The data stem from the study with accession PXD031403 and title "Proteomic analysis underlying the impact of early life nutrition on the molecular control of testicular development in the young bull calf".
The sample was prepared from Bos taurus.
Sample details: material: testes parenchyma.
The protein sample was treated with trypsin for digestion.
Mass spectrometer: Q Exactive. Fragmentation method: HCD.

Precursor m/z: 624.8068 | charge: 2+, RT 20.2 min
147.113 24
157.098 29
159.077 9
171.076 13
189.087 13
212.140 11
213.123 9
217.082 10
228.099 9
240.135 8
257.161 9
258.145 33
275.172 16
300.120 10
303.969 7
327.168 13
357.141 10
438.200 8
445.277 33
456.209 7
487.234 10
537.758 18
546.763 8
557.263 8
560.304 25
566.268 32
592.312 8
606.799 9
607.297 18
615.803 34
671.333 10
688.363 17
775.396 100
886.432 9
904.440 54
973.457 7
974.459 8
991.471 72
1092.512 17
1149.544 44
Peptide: VGTSESQDGLQK
Confidence: 0.99
Modifications: none | Monoisotopic mass: 1247.5994 Da | Precursor mass error: -0.2 ppm | Intensity explained: 86% | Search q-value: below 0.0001 | Precursor neutral mass: 1247.599 Da
Peak assignments:
| m/z | ion |
|---|---|
| 147.11 | y1 |
| 275.17 | y2 |
| 445.28 | y4 |
| 560.30 | y5 |
| 688.36 | y6 |
| 775.40 | y7 |
| 904.44 | y8 |
| 991.47 | y9 |
| 1092.51 | y10 |
| 546.76 | y10²⁺ |
| 1149.54 | y11 |
| 157.10 | b2 |
| 258.15 | b3 |
| 257.16 | y2-H2O |
| 671.33 | y6-NH3 |
| 886.43 | y8-H2O |
| 973.46 | y9-H2O |
| 487.23 | y9-H2O²⁺ |
| 537.76 | y10-H2O²⁺ |
| 566.27 | y11-H2O²⁺ |
| 240.14 | b3-H2O |
| 327.17 | b4-H2O |
| 456.21 | b5-H2O |
| 615.80 | precursor-H2O²⁺ |
| 159.08 | GT internal |
| 171.08 | TS-H2O internal |
| 189.09 | TS internal |
| 217.08 | SE internal |
| 974.46 | y9-H2O iso1 |